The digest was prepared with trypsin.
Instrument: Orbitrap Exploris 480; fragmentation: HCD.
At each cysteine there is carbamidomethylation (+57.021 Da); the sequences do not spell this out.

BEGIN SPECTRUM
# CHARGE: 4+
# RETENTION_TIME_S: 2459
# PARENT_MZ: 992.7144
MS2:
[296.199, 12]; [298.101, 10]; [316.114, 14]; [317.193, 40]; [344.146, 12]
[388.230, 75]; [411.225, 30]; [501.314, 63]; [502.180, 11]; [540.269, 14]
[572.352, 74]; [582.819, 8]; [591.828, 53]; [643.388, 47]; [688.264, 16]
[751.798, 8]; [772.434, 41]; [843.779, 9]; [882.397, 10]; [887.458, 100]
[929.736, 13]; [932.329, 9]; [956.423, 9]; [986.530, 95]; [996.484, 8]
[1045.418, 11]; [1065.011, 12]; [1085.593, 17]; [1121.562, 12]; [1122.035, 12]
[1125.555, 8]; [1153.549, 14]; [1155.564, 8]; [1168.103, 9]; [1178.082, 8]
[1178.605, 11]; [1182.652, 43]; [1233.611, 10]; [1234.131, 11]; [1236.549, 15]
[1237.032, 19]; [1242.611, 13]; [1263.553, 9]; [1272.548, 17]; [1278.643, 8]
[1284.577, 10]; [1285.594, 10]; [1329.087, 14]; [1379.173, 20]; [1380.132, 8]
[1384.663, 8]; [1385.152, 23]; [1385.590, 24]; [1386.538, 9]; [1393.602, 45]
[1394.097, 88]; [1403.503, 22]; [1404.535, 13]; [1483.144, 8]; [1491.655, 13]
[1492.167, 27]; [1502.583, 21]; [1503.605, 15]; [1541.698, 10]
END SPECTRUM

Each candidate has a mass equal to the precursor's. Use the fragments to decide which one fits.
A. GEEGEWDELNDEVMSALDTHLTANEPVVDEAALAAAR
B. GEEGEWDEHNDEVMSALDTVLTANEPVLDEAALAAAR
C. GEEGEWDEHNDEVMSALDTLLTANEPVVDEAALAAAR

Answer: A (GEEGEWDELNDEVMSALDTHLTANEPVVDEAALAAAR).

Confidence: very likely
Labelled peaks: [(317.193, "y3 +AAR"), (388.230, "y4 +A"), (501.314, "y5 +L"), (572.352, "y6 +A"), (643.388, "y7 +A"), (772.434, "y8 +E"), (887.458, "y9 +D"), (986.530, "y10 +V"), (1085.593, "y11 +V"), (1182.652, "y12 +P"), (591.828, "y12++"), (1168.103, "y23++"), (1233.611, "y24++ +M"), (316.114, "b3 +GEE"), (502.180, "b5 +GE"), (688.264, "b6 +W"), (932.329, "b8 +DE"), (1045.418, "b9 +L"), (1403.503, "b12 +NDE"), (1502.583, "b13 +V"), (1236.549, "b22++"), (1329.087, "b24++ +AN"), (1393.602, "b25++ +E"), (1491.655, "b27++ +PV"), (582.819, "y12-H2O++"), (298.101, "b3-H2O"), (1263.553, "b23-NH3++"), (1483.144, "b27-NH3++"), (296.199, "int(PVV)"), (344.146, "int(DEV)"), (411.225, "int(PVVD)"), (540.269, "int(PVVDE)"), (1394.097, "b25++ M+1"), (1492.167, "b27++ M+1")]